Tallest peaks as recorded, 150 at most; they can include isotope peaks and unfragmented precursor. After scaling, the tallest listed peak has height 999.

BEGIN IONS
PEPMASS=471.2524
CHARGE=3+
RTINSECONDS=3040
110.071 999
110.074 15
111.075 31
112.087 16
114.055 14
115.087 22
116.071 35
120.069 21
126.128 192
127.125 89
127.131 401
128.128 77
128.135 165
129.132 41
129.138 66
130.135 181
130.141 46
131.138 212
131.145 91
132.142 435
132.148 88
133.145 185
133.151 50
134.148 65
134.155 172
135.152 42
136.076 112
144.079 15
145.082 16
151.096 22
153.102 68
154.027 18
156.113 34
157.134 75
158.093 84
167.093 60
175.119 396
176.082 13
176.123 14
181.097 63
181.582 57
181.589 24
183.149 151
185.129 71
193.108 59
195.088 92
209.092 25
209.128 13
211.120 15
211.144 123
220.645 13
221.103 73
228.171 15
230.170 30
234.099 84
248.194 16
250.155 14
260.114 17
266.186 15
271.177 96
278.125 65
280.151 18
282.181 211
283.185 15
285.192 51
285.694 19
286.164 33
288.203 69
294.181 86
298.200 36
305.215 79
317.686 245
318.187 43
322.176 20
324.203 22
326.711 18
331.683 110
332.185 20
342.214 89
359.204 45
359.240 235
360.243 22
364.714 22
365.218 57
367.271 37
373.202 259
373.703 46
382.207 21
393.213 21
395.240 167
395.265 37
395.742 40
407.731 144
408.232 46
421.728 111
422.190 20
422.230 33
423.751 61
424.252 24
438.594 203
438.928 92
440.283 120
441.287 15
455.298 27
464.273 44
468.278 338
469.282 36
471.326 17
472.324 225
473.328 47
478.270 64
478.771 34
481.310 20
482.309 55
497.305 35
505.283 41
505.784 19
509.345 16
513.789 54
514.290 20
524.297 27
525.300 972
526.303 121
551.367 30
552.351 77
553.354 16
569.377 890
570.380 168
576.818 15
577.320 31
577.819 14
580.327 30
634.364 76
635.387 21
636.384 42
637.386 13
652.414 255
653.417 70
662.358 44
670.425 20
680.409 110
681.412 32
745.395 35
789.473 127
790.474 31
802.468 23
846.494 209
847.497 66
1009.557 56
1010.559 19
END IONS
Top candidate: (+304.21)-YGHT(+79.97)PLAIR
Assignment confidence: near certain
Chemical formula: C55[13C]7H100N15[15N]2O18P
Matched intensity: 80%
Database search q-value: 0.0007
Protein: DNA helicase (PF3D7_1317100, Q8IEE5)
Taxon: Plasmodium falciparum
Observed mass: 1410.735 Da
Order not shown by the fragments: P5-L6
Marked peaks:
y1 +R	175.119
y2 +I	288.203
y3 +A	359.240
y5 +PL	569.377
y5 2+	285.192
b1 +(+304.21)-Y	468.278
b2 +G	525.300
b3 +H	662.358
b3 2+	331.683
b4 2+ +T(+79.97)	422.190
y1-NH3	158.093
y2-NH3	271.177
y3-NH3	342.214
y4-NH3	455.298
y5-NH3	552.351
y6-H3PO4	652.414
y6-H3PO4 2+	326.711
y7-H3PO4	789.473
y7-H3PO4 2+	395.240
y8-H3PO4	846.494
y8-H3PO4 2+	423.751
b4-H3PO4	745.395
b4-H3PO4 2+	373.202
b5-H3PO4 2+	421.728
b6-H3PO4 2+	478.270
b7-H3PO4 2+	513.789
a1	440.283
a2	497.305
a3	634.364
precursor-H3PO4 3+	438.594
internal LA-CO	157.134
internal GH-CO	167.093
internal PL-CO	183.149
internal LA	185.129
internal GH	195.088
internal PL	211.144
internal PLA	282.181
internal PLAI	395.265
imm H	110.071
imm R-NH3	112.087
imm Y	136.076
tag ion	305.215
reporter	126.128
reporter	127.125
reporter	127.131
reporter	128.128
reporter	128.135
reporter	129.132
reporter	129.138
reporter	130.135
reporter	130.141
reporter	131.138
reporter	131.145
reporter	132.142
reporter	132.148
reporter	133.145
reporter	133.151
reporter	134.148
reporter	134.155
reporter	135.152
imm H 13C	111.075
y1 13C	176.123
internal PLA 13C	283.185
y5 2+ 13C	285.694
b3 2+ 13C	332.185
y3 13C	360.243
b4-H3PO4 2+ 13C	373.703
y7-H3PO4 2+ 13C	395.742
b5-H3PO4 2+ 13C	422.230
y8-H3PO4 2+ 13C	424.252
precursor-H3PO4 3+ 13C	438.928
a1 13C	441.287
b1 13C	469.282
b6-H3PO4 2+ 13C	478.771
b7-H3PO4 2+ 13C	514.290
b2 13C	526.303
y5-NH3 13C	553.354
y5 13C	570.380
y6-H3PO4 13C	653.417
y7-H3PO4 13C	790.474
y8-H3PO4 13C	847.497

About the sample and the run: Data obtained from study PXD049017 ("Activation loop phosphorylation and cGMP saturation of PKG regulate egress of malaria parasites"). Sample from Plasmodium falciparum 3D7. Saponin-lysed schizonts, urea extraction, LysC/trypsin digestion, TMTpro 18-plex labelling, SMOAC (TiO2 and Fe-NTA) phosphopeptide enrichment, high-pH reversed-phase fractionation; nanoLC on 50 cm EASY-Spray column, Orbitrap DDA with HCD MS2 and SPS MS3. Experimental condition: strain: 3D7; material: schizonts; treatment: compound 2 for 2 h then washout for 15 min; extract: phosphopeptides (SMOAC TiO2 and Fe-NTA), high pH reversed-phase fraction; tmt mix: PKG-GFP control, pkg T695A and pkg T695E lines (rapamycin treated), 3 biological x 2 technical replicates; fraction: 4. For digestion, trypsin was used. Mass spectrometer: Orbitrap Eclipse. Fragmentation method: HCD.